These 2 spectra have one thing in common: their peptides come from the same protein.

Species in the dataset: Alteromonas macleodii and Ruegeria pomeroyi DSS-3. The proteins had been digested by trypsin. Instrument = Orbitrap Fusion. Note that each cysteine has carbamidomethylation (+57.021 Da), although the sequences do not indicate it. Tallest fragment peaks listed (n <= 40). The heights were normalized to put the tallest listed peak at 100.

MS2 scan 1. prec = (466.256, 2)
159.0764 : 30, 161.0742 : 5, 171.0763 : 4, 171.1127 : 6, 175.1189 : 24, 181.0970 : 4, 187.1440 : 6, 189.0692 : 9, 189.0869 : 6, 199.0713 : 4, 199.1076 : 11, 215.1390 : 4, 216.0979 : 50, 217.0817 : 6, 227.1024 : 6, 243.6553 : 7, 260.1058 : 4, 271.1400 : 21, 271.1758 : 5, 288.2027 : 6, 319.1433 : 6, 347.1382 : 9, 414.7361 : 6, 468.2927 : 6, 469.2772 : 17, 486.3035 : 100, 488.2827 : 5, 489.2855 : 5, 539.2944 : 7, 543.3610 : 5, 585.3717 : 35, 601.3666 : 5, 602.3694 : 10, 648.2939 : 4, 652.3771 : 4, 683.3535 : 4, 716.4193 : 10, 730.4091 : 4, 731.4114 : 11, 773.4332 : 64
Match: SAGMVPTIR
Confidence: 99%
Matched peaks: b2 at 159.0764; int. GM-CO at 161.0742; int. PT-CO at 171.1127; y1 at 175.1189; int. PT-H2O at 181.0970; int. TI-CO at 187.1440; int. GM at 189.0692; int. PT at 199.1076; int. TI at 215.1390; b3 at 216.0979; y4^2 at 243.6553; int. AGM at 260.1058; y2-NH3 at 271.1758; y2 at 288.2027; a4 at 319.1433; b4 at 347.1382; y4-H2O at 468.2927; y4-NH3 at 469.2772; y4 at 486.3035; y5 at 585.3717; y6 at 716.4193; y7 at 773.4332

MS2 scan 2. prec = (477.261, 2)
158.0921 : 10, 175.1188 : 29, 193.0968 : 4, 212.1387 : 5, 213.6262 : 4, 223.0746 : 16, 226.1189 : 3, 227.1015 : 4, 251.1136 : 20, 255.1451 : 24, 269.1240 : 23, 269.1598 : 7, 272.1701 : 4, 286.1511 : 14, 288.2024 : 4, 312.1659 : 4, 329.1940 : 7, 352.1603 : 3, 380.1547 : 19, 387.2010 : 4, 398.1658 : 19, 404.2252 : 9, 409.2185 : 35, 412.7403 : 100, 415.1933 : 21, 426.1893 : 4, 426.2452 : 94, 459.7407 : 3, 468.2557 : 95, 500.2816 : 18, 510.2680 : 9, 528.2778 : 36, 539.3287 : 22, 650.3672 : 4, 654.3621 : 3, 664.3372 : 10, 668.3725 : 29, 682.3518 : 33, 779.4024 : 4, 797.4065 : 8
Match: EREIPGPR
Confidence: 99%
Matched peaks: y1-NH3 at 158.0921; y1 at 175.1188; y4^2 at 213.6262; y2-NH3 at 255.1451; b2-NH3 at 269.1240; y2 at 272.1701; b2 at 286.1511; y3-NH3 at 312.1659; y3 at 329.1940; a3 at 387.2010; b3-NH3 at 398.1658; y7-NH3^2 at 404.2252; y4-NH3 at 409.2185; y7^2 at 412.7403; b3 at 415.1933; y4 at 426.2452; precursor-H2O^2 at 468.2557; a4 at 500.2816; b4-H2O at 510.2680; b4 at 528.2778; y5 at 539.3287; y6-H2O at 650.3672; b6-H2O at 664.3372; y6 at 668.3725; b6 at 682.3518; b7 at 779.4024

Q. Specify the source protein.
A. Lipoprotein, putative (SPO2738, Q5LPW1, Ruegeria pomeroyi).

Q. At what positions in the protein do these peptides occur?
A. EREIPGPR (114-121), SAGMVPTIR (242-250).

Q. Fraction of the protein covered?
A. Sequence coverage is 6% (17 of 293 residues).